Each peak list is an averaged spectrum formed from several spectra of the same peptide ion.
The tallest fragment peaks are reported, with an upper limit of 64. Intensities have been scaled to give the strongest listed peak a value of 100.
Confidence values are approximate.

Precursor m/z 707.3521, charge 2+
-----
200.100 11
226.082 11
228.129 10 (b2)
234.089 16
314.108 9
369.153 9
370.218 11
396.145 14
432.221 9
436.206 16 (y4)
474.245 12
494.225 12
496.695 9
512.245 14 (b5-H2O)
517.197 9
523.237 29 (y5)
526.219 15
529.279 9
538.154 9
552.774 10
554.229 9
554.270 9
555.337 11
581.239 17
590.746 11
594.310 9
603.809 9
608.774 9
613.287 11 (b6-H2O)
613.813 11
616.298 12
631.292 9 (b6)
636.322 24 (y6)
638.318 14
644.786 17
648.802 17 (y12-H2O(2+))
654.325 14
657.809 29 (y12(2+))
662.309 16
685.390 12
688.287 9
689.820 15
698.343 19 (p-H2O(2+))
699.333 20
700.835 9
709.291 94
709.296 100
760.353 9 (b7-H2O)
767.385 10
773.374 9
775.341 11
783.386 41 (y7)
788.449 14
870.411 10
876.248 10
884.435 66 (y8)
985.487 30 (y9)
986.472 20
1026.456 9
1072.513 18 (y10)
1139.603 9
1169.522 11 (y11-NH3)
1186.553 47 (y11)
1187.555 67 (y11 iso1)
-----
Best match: VQNSTTFLSSSSR [99%]
Chemical formula: C58H96N18O23
Monoisotopic mass: 1412.6896 Da
Order not shown by the fragments: S10-R13

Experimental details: The sample originates from Zea mays. Spectra were acquired by CID fragmentation.